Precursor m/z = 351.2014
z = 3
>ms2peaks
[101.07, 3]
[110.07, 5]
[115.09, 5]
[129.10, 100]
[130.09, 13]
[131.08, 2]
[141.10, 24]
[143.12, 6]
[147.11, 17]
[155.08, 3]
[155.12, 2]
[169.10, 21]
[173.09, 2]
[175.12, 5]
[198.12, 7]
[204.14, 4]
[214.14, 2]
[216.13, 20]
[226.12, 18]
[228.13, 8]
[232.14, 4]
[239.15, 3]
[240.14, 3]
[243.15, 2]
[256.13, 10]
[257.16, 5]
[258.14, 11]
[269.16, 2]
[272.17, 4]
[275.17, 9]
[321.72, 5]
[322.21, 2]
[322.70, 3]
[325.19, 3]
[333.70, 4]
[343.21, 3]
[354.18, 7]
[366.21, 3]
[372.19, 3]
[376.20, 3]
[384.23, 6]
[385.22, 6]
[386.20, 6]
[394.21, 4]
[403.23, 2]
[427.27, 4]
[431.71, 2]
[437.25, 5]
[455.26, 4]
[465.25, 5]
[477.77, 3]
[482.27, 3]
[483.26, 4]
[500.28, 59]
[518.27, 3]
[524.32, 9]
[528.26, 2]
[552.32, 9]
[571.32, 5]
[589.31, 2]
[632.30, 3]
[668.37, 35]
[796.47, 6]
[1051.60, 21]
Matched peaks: 101.07 -> imm(Q), 129.10 -> y1-H2O+, 130.09 -> y1-NH3+, 141.10 -> a2+, 147.11 -> y1+, 169.10 -> b2+, 198.12 -> internal PQ-CO, 216.13 -> internal SK, 226.12 -> internal PQ, 228.13 -> a3+, 256.13 -> b3+, 257.16 -> y2-H2O+, 258.14 -> y2-NH3+, 275.17 -> y2+, 325.19 -> b7++, 354.18 -> internal PQQ, 366.21 -> b4-H2O+, 384.23 -> b4+, 385.22 -> y3-H2O+, 386.20 -> y3-NH3+, 394.21 -> internal PAPQ, 403.23 -> y3+, 477.77 -> y9++, 482.27 -> y4-H2O+, 483.26 -> y4-NH3+, 500.28 -> y4+, 524.32 -> a6+, 552.32 -> b6+, 571.32 -> y5+, 668.37 -> y6+, 796.47 -> y7+
What it could be: {"PASKPAPQQK": "90%"}
Modifications: none
Formula: C46H78N14O14
Calculated monoisotopic mass: 1050.5822 Da
Mass error: +0.2 ppm
Intensity explained: 77%
Bonds covered: 9 of 9
Precursor neutral mass: 1050.582 Da
Residues the ladder does not order: none

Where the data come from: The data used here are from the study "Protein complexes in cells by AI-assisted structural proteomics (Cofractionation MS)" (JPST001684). Sample from Bacillus subtilis subsp. subtilis str. 168. Protein cleavage by trypsin. Data were collected on Q Exactive.